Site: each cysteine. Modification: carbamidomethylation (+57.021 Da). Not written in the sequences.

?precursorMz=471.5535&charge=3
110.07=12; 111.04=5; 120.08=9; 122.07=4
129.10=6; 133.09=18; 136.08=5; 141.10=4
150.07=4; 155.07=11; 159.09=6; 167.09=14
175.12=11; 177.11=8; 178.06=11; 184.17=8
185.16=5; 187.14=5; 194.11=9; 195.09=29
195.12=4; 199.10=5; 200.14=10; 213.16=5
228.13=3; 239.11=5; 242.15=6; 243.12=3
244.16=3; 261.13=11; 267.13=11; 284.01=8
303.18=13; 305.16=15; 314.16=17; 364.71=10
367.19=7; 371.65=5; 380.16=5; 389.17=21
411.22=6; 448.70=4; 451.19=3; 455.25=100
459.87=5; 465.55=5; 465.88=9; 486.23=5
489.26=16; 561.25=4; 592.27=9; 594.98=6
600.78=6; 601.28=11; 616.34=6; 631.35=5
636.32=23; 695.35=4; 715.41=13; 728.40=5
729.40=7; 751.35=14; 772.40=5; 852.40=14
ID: GHQTHTDFWGAR (prob. 99%)
Elemental formula: C62H85N21O18 | Calculated mass: 1411.6381 Da | Mass error: +0.4 ppm | Explained intensity: 33% | Cleavages seen: 7 of 11 | From protein: E3 ubiquitin-protein ligase RNF115 (RNF115, Q9Y4L5) | Order not shown by the fragments: G1-H2, Q3-H5, G10-A11
Peak labels: 110.07 [Imm-H] | 120.08 [Imm-F] | 159.09 [Imm-W] | 167.09 [a2] | 175.12 [y1] | 195.09 [b2] | 303.18 [y3] | 380.16 [b7-H2O++] | 389.17 [b7++] | 465.55 [prec-H2O+++] | 486.23 [y8-H2O++] | 489.26 [y4] | 561.25 [b5] | 600.78 [y10-H2O++] | 636.32 [y5] | 751.35 [y6] | 852.40 [y7]

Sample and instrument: The sample derives from Homo sapiens. Enzyme used for proteolysis: trypsin. Precursors were fragmented using HCD.